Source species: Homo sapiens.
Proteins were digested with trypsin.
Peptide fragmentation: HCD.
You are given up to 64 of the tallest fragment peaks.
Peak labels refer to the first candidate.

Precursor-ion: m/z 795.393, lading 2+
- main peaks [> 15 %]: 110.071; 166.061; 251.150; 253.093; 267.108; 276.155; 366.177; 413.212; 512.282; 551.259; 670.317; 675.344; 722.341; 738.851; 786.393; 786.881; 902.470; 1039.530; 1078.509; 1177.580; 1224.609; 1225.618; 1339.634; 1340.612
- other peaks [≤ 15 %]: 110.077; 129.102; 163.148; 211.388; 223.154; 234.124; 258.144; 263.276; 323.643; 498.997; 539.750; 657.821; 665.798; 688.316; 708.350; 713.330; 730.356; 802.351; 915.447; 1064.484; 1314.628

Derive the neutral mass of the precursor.
1588.771 Da; that is (m/z − 1.00728) times 2.

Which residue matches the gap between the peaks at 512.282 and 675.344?
For a gap of 163.062, the match is tyrosine (Y), with residue mass 163.063.

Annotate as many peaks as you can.
276.155	y(2) +EK
413.212	y(3) +H
512.282	y(4) +V
675.344	y(5) +Y
902.470	y(8) +GGI
1039.530	y(9) +H
1224.609	y(11) +GQ
1339.634	y(12) +D
670.317	y(12)++
738.851	y(13)++ +H
251.150	b(2) +IH
366.177	b(3) +D
551.259	b(5) +GQ
688.316	b(6) +H
802.351	b(8) +GG
915.447	b(9) +I
1078.509	b(10) +Y
539.750	b(10)++
1177.580	b(11) +V
1314.628	b(12) +H
657.821	b(12)++
722.341	b(13)++ +E
129.102	y(1)-H2O
258.144	y(2)-H2O
713.330	b(13)-H2O++
223.154	a(2)
786.393	precursor-H2O++
786.881	precursor-NH3++
253.093	int(HD)
267.108	int(HE)
110.071	imm(H)
1225.618	y(11) isotope

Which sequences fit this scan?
{"IHDGQHGGIYVHEK": "99%"}

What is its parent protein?
F-box only protein 11 (FBXO11, Q86XK2), residues 589 to 602.

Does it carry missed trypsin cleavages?
The peptide contains none.